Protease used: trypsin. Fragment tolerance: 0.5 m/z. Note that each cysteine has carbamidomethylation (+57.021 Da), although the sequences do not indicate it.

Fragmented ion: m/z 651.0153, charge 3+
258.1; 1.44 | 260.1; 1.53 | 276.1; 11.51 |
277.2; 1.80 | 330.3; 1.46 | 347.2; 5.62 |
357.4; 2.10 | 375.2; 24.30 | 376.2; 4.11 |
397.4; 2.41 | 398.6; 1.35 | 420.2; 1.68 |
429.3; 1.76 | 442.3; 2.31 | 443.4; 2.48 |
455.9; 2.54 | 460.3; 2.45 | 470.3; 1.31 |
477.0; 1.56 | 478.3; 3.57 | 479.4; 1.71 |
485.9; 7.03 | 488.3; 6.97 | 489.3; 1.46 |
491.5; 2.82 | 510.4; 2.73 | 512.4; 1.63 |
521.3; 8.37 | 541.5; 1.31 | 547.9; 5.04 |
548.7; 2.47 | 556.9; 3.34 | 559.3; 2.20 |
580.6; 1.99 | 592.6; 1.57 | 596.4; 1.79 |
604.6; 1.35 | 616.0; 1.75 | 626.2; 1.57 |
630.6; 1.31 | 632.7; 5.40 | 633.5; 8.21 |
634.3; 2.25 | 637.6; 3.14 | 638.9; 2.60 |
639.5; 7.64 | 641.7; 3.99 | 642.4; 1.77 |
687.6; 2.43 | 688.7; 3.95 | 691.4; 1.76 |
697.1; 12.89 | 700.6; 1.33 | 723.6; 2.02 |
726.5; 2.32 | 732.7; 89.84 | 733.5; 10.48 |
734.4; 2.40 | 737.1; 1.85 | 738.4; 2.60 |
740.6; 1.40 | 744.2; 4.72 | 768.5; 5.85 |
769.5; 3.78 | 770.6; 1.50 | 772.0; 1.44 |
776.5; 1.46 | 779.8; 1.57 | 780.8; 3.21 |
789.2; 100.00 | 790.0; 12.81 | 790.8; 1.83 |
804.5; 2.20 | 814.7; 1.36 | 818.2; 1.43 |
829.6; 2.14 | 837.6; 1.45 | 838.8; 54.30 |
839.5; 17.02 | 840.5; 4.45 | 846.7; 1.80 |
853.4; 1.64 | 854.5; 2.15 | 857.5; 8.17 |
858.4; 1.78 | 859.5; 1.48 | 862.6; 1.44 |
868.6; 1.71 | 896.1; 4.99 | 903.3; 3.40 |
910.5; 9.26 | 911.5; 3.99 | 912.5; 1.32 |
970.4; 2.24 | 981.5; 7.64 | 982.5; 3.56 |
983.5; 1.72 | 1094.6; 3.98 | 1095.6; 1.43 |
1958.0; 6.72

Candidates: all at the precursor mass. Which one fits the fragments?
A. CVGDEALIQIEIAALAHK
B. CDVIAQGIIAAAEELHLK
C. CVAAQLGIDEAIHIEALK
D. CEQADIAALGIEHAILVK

Answer: B

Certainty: confident, 99%
Peaks accounted for:
m/z 397.4: y3
m/z 510.4: y4
m/z 639.5: y5
m/z 768.5: y6
m/z 839.5: y7
m/z 910.5: y8
m/z 455.9: y8^2
m/z 981.5: y9
m/z 491.5: y9^2
m/z 697.1: y13^2
m/z 732.7: y14^2
m/z 789.2: y15^2
m/z 838.8: y16^2
m/z 896.1: y17^2
m/z 276.1: b2
m/z 375.2: b3
m/z 488.3: b4
m/z 559.3: b5
m/z 857.5: b8
m/z 970.4: b9
m/z 485.9: b9^2
m/z 521.3: b10^2
m/z 556.9: b11^2
m/z 723.6: y14-H2O^2
m/z 347.2: a3
m/z 460.3: a4
m/z 376.2: b3 M+1
m/z 489.3: b4 M+1
m/z 769.5: y6 M+1
m/z 858.4: b8 M+1
m/z 911.5: y8 M+1
m/z 982.5: y9 M+1